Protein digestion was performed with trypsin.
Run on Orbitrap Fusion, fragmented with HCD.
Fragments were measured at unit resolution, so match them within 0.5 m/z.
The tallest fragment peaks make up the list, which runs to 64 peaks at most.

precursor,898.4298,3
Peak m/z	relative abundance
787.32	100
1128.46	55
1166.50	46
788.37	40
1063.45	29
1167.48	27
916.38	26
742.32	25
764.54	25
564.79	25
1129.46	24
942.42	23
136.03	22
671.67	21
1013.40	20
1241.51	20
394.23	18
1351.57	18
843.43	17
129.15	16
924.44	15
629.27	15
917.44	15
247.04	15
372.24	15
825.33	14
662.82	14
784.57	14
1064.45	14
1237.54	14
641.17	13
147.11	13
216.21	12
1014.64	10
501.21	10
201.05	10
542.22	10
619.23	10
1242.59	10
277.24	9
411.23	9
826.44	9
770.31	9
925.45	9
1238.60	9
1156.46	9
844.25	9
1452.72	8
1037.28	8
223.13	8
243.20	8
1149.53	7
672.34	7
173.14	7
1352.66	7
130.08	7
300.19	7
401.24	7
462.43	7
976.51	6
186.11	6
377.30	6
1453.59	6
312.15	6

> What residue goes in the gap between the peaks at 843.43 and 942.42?
The distance between the peaks is 98.99, which fits the residue mass of valine (V), 99.07.

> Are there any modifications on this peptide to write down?
No modification to report.

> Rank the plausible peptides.
AYHEQLTVADITNACFEPANQMVK
Estimated confidence: 99%

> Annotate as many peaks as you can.
147.11 is y1; 377.30 is y3; 619.23 is y5; 787.32 is y7; 394.23 is y7++; 916.38 is y8; 1063.45 is y9; 1166.50 is y10; 1237.54 is y11; 1351.57 is y12; 1452.72 is y13; 976.51 is y18++; 501.21 is b4; 629.27 is b5; 742.32 is b6; 843.43 is b7; 942.42 is b8; 1013.40 is b9; 1128.46 is b10; 564.79 is b10++; 1241.51 is b11; 671.67 is b12++; 764.54 is b14++; 129.15 is y1-H2O; 770.31 is y7-NH3; 1149.53 is y10-NH3; 825.33 is b7-H2O; 924.44 is b8-H2O; 662.82 is b12-H2O++; 136.03 is imm(Y); 788.37 is y7 13C; 826.44 is b7-H2O 13C; 844.25 is b7 13C; 917.44 is y8 13C; 925.45 is b8-H2O 13C; 1064.45 is y9 13C; 1129.46 is b10 13C; 1167.48 is y10 13C; 1238.60 is y11 13C; 1242.59 is b11 13C; 1352.66 is y12 13C; 1453.59 is y13 13C

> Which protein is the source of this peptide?
Tubulin alpha chain (tuba, P08537), residues 281 to 304; it is shared, with other genes numbering 1.